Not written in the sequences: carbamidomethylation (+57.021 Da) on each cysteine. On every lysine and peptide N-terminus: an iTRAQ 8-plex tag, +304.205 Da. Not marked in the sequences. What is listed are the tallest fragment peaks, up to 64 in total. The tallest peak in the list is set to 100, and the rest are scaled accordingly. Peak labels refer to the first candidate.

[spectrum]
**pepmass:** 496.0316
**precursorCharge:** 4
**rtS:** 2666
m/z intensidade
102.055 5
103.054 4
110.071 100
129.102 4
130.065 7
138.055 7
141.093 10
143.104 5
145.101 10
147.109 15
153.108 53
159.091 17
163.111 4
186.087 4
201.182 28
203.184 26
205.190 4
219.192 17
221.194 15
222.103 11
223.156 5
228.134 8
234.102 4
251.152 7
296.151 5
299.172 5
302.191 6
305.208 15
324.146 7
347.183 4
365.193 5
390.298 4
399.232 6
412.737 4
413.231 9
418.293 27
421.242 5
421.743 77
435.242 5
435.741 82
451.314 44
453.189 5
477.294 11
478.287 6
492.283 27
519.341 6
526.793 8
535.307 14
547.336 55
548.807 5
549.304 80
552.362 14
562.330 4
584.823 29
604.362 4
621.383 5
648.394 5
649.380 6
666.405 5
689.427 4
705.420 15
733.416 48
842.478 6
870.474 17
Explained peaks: [(102.06, "E immonium"), (110.07, "H immonium"), (159.09, "W immonium"), (186.09, "int. NA"), (223.16, "int. HL-CO"), (228.13, "int. LN"), (251.15, "int. HL"), (296.15, "int. WH-CO"), (299.17, "int. LNA"), (324.15, "int. WH"), (365.19, "int. HLN"), (390.30, "a1"), (418.29, "b1"), (435.74, "b4^2"), (451.31, "y1"), (453.19, "int. EWH"), (492.28, "b5^2"), (519.34, "a2"), (547.34, "b2"), (549.30, "b6^2"), (552.36, "y2"), (584.82, "b7^2"), (648.39, "y3-H2O"), (649.38, "y3-NH3"), (666.41, "y3"), (705.42, "a3"), (733.42, "b3"), (842.48, "a4"), (870.47, "b4")]
What it could be:
* IEWHLNAFNTK	0.99
Modifications: only the fixed ones
Precursor error: -3.5 ppm
Intensity explained: 61%
Backbone bonds with an ion: 10 of 10
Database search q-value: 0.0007

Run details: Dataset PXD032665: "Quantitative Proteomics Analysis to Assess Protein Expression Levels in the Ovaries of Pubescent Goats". Sample source (organism): Capra hircus. Conditions of this sample: strain: Anhui white goat; material: ovary; itraq mix: prepubertal and pubertal ovaries. Digestion protease: trypsin. Mass spectrometer: Q Exactive HF.